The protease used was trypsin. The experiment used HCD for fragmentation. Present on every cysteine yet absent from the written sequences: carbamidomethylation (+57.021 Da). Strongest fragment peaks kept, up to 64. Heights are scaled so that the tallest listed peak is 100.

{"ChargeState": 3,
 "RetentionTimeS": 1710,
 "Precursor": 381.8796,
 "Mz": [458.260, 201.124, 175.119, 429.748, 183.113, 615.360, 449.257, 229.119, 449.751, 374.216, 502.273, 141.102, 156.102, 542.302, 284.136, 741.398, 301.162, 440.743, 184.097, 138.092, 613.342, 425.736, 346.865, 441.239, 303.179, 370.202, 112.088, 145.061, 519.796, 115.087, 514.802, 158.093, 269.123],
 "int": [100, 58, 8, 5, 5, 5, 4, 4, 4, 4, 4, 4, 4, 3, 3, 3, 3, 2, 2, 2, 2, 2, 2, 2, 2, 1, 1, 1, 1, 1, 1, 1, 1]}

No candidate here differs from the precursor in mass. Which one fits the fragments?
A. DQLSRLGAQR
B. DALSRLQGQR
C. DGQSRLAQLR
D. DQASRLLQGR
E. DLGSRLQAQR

Best fit: E

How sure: very high
Assigned peaks:
- y1, 175.119
- y2, 303.179
- y3, 374.216
- y4, 502.273
- y5, 615.360
- y7++, 429.748
- y8++, 458.260
- y9++, 514.802
- b2, 229.119
- y1-NH3, 158.093
- y8-H2O++, 449.257
- y8-NH3++, 449.751
- a2, 201.124
- internal GS, 145.061
- internal GSR, 301.162
- immonium R-NH3, 112.088